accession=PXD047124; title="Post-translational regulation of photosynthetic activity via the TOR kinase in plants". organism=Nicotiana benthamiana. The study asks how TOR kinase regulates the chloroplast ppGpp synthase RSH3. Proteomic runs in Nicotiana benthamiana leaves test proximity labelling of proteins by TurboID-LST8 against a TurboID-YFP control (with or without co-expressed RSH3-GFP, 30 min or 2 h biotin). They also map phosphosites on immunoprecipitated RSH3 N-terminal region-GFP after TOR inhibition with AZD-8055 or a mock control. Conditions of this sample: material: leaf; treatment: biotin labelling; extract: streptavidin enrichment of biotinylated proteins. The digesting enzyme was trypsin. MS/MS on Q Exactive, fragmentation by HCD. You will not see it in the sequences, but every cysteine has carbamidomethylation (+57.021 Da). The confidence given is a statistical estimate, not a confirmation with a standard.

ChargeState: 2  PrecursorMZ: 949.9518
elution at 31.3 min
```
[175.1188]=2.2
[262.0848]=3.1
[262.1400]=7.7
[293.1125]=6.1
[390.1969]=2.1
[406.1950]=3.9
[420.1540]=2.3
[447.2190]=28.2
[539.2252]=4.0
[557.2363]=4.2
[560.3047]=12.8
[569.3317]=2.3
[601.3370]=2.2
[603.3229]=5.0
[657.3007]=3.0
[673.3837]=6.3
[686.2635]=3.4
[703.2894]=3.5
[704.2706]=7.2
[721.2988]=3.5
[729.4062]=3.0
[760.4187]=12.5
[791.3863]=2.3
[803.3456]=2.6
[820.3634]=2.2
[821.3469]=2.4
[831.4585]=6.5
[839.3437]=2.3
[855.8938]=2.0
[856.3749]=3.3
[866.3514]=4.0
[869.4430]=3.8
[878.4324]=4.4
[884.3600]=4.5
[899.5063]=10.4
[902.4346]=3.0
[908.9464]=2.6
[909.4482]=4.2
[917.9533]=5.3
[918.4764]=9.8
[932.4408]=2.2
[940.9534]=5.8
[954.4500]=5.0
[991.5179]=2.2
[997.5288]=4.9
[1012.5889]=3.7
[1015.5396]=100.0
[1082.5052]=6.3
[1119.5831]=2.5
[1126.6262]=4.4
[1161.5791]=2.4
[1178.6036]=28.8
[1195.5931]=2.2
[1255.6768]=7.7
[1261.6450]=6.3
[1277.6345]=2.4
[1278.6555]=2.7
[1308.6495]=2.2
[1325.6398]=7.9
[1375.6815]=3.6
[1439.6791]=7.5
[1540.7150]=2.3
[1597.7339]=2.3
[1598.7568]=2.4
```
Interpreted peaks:
262.14	y2
390.20	y3
447.22	y4
560.30	y5
673.38	y6
760.42	y7
831.46	y8
918.48	y9
1015.54	y10
1178.60	y11
1325.64	y12
1439.68	y13
1540.72	y14
1597.73	y15
721.30	b7
884.36	b8
997.53	y10-H2O
1161.58	y11-NH3
1261.65	y12-CH4SO
1375.68	y13-CH4SO
855.89	y16-H2O++
856.37	y16-NH3++
557.24	b6-NH3
657.30	b7-CH4SO
703.29	b7-H2O
704.27	b7-NH3
820.36	b8-CH4SO
866.35	b8-H2O
917.95	precursor-CH4SO++
940.95	precursor-H2O++
262.08	int. NM[Oxidation]
420.15	int. GTNM[Oxidation]
569.33	int. PSASLL
Rank 1: LGMGTNM[Oxidation]YPSASLLGQDK - confident
Modifications: oxidation on M7
Calculated monoisotopic mass: 1897.8914 Da
Precursor mass error: -1.2 ppm
Intensity explained: 73%
Observed mass: 1897.889 Da